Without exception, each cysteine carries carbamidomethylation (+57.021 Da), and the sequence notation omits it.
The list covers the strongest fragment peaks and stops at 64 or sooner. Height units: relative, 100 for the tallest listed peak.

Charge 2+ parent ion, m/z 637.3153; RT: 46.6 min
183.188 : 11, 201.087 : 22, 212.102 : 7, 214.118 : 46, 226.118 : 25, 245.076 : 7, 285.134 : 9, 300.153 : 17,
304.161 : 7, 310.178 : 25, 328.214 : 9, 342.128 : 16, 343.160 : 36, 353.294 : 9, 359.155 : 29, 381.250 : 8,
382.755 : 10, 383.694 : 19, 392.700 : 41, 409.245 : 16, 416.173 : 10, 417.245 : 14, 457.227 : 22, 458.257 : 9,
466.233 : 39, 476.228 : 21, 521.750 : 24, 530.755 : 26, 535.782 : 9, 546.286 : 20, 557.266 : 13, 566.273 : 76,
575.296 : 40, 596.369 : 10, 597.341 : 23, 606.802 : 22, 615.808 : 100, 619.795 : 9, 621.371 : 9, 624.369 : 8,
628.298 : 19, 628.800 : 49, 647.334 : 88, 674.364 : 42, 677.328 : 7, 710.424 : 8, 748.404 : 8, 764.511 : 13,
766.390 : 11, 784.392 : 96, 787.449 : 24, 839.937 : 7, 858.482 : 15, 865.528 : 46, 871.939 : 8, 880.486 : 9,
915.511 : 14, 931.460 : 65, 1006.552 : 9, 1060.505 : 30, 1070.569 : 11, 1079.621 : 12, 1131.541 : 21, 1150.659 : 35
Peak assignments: 304.161 = y2+, 417.245 = y3+, 546.286 = y4+, 647.334 = y5+, 784.392 = y6+, 392.700 = y6++, 931.460 = y7+, 466.233 = y7++, 1060.505 = y8+, 530.755 = y8++, 1131.541 = y9+, 566.273 = y9++, 214.118 = b2+, 343.160 = b3+, 383.694 = y6-H2O++, 457.227 = y7-H2O++, 521.750 = y8-H2O++, 557.266 = y9-H2O++, 628.800 = precursor-NH3++, 201.087 = int(AE), 285.134 = int(FH)
Best hit: [Carbamyl]-VAEFHTELER
P(correct): 99%
Mods: carbamylation on the N-terminus
Elemental formula: C55H84N16O19
Monoisotopic mass: 1272.6099 Da
Matched intensity: 50%
Protein: 26S proteasome non-ATPase regulatory subunit 8 (PSMD8, P48556)
Residues: 205-214

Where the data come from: Taxonomy: Homo sapiens. Recorded for this sample: strain: BT-474; material: cultured breast cancer cells; extract: full proteome, hydrophilic strong anion exchange fractionation; fraction: 16. The peptides come from proteins digested with trypsin. Fragmentation was carried out by HCD.